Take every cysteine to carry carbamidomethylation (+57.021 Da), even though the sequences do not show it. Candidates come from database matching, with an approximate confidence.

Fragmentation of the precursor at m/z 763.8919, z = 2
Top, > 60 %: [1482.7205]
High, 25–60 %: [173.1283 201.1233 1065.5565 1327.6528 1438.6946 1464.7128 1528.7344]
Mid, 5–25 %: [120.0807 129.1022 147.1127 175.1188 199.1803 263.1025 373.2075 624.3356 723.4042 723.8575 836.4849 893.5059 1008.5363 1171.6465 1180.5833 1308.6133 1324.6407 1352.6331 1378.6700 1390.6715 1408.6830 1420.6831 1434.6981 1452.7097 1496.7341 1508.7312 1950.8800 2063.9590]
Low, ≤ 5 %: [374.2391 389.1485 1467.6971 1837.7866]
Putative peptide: TVFDGNGLVSYGAVK (confidence 90%)
Modified residues: none; Molecular formula: C69H107N17O22; Error: -5.5 ppm; Matched intensity: 25%; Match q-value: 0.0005; Source protein: Nuclear pore complex protein Nup43a (NbNup43a, W6JJA8); Order taken from the database: T1-V2, F3-N6, S10-Y11, G12-V14
Marked peaks: 120.08 F immonium; 129.10 y1-H2O; 147.11 y1; 173.13 a2; 201.12 b2; 374.24 y4; 624.34 y6; 723.40 y7; 836.48 y8; 893.51 y9

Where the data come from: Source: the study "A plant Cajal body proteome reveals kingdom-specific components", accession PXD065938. The material is from Nicotiana benthamiana. Conditions of this sample: material: leaf nuclear fractions and isolated Cajal bodies; extract: fluorescence-activated sorted nuclei and particles, crosslink reversed; method: label-free, Orbitrap Exploris 480, top20 HCD; pooled peak list. The proteins were cleaved with trypsin. Fragment peaks have been charge-reduced to 1+ wherever their charge could be determined.